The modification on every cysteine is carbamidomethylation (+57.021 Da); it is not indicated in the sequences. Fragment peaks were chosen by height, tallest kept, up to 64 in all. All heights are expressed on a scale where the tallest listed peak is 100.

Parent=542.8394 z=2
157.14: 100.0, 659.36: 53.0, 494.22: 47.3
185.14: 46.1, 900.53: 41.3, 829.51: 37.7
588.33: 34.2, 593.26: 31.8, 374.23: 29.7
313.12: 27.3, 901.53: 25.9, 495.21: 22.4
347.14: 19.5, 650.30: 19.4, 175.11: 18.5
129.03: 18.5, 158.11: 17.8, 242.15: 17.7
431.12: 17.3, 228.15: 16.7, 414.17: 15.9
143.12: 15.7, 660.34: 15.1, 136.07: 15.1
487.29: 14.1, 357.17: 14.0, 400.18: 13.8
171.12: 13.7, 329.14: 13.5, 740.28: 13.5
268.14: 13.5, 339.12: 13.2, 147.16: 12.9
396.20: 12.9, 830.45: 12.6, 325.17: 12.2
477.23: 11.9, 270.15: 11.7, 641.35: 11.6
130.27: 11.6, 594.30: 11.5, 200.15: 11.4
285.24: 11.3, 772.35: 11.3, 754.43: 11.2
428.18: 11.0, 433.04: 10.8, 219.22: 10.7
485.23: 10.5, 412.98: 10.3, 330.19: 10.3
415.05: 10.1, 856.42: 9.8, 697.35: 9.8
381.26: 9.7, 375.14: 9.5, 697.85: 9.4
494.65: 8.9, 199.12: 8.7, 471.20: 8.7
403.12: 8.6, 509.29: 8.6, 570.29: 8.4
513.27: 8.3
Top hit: AIAGIATINIK (very strong, 99%)
Modified residues: none | Elemental formula: C49H89N13O14 | Calculated mass: 1083.6652 Da | Precursor error: -0.9 ppm | Bond coverage: 8 of 10 | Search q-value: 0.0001 | Protein match: Precorrin-3 methyltransferase (Tery_4366, Q10WL6) | Residues: 273-283 | Taxon: Trichodesmium erythraeum | Precursor neutral mass: 1083.664 Da
Fragment assignments:
157.14: 100.0 (a2), 659.36: 53.0 (y6), 494.22: 47.3 (?)
185.14: 46.1 (b2), 900.53: 41.3 (y9), 829.51: 37.7 (y8)
588.33: 34.2 (y5), 593.26: 31.8 (?), 374.23: 29.7 (y3)
313.12: 27.3 (b4), 901.53: 25.9 (y9 isotope), 495.21: 22.4 (?)
347.14: 19.5 (?), 650.30: 19.4 (?), 175.11: 18.5 (?)
129.03: 18.5 (?), 158.11: 17.8 (?), 242.15: 17.7 (y2-H2O)
431.12: 17.3 (?), 228.15: 16.7 (a3), 414.17: 15.9 (?)
143.12: 15.7 (?), 660.34: 15.1 (y6 isotope), 136.07: 15.1 (?)
487.29: 14.1 (y4), 357.17: 14.0 (y3-NH3), 400.18: 13.8 (?)
171.12: 13.7 (?), 329.14: 13.5 (?), 740.28: 13.5 (?)
268.14: 13.5 (?), 339.12: 13.2 (?), 147.16: 12.9 (y1)
396.20: 12.9 (?), 830.45: 12.6 (y8 isotope), 325.17: 12.2 (?)
477.23: 11.9 (?), 270.15: 11.7 (?), 641.35: 11.6 (y6-H2O)
130.27: 11.6 (?), 594.30: 11.5 (?), 200.15: 11.4 (?)
285.24: 11.3 (a4), 772.35: 11.3 (y7), 754.43: 11.2 (y7-H2O)
428.18: 11.0 (?), 433.04: 10.8 (?), 219.22: 10.7 (?)
485.23: 10.5 (?), 412.98: 10.3 (?), 330.19: 10.3 (?)
415.05: 10.1 (?), 856.42: 9.8 (?), 697.35: 9.8 (?)
381.26: 9.7 (?), 375.14: 9.5 (y3 isotope), 697.85: 9.4 (?)
494.65: 8.9 (?), 199.12: 8.7 (?), 471.20: 8.7 (?)
403.12: 8.6 (?), 509.29: 8.6 (?), 570.29: 8.4 (y5-H2O or a7)
513.27: 8.3 (?)

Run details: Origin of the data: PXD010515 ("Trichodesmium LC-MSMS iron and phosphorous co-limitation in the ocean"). The sample was prepared from Trichodesmium erythraeum IMS101. Experimental condition: strain: IMS101. Peptides were generated by digestion with trypsin. The instrument used was Orbitrap Fusion. Low-resolution MS/MS; allow 0.5 m/z on fragment masses.